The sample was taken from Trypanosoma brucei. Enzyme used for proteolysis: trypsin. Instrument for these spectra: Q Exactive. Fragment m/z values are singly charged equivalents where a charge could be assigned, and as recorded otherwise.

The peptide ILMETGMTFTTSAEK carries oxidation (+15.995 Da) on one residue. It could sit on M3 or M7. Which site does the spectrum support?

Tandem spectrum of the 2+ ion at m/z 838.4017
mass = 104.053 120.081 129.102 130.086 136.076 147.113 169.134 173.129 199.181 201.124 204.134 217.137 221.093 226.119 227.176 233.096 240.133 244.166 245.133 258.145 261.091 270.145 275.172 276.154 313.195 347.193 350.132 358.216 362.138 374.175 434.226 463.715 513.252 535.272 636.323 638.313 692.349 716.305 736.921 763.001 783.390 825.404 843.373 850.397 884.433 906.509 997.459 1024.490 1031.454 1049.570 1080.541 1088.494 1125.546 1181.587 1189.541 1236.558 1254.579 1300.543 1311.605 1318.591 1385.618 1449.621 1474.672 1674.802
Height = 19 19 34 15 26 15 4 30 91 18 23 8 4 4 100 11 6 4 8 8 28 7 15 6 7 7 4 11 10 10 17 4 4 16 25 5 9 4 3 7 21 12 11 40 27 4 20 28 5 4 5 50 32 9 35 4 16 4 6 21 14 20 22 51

Result: site M7, ILMETGM(ox)TFTTSAEK. Placement on M7 fits y_10 at 1088.494, y_11 at 1189.541 and y_12 at 1318.591; placement on M3 does not.

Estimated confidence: almost certain
Labelled peaks:
104.053 imm(M)
120.081 imm(F)
129.102 y_1-H2O
130.086 y_1-NH3
147.113 y_1
199.181 a_2
217.137 LM-CO internal
227.176 b_2
233.096 ME-CO internal
245.133 LM internal
258.145 y_2-H2O
261.091 ME internal
276.154 y_2
347.193 y_3
358.216 b_3
362.138 MET internal
374.175 LME internal
434.226 y_4
535.272 y_5
636.323 y_6
716.305 y_13-H2O²⁺
783.390 y_7
884.433 y_8
1024.490 y_10-CH4SO
1088.494 y_10
1125.546 y_11-CH4SO
1189.541 y_11
1254.579 y_12-CH4SO
1311.605 b_12-H2O
1318.591 y_12
1385.618 y_13-CH4SO
1449.621 y_13